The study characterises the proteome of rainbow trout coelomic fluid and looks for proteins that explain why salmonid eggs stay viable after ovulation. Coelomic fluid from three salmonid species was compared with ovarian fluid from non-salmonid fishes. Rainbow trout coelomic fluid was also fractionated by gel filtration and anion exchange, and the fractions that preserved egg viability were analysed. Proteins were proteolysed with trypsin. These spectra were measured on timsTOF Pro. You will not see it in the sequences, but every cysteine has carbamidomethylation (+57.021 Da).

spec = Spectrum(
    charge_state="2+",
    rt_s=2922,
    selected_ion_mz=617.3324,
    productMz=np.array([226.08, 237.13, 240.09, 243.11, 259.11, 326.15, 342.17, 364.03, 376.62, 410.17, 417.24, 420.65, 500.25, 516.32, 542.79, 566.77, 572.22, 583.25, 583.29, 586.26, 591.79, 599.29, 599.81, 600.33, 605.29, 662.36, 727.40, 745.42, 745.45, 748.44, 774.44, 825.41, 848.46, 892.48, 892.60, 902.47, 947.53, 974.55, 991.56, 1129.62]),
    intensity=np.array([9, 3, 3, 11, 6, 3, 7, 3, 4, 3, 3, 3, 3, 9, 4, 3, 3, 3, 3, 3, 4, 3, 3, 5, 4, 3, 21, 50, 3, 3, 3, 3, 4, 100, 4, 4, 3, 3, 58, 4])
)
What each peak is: {"y7": 892.48, "y8": 991.56, "y6": 745.42, "y6-H2O": 727.40, "b2": 243.11, "b2-NH3": 226.08, "y4": 516.32, "b3": 342.17, "y5-NH3": 600.33, "y3": 417.24, "b5-H2O": 599.29, "y8-NH3": 974.55}
Rank 1: NQVFQTVELR - 99%
Modifications: none
Molecular formula: C54H88N16O17
Theoretical neutral mass: 1232.6513 Da
Cleavages seen: 5 of 9
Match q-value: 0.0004
Measured neutral mass: 1232.650 Da
Stretches of unproven order: N1-Q2, Q5-T6, E8-R10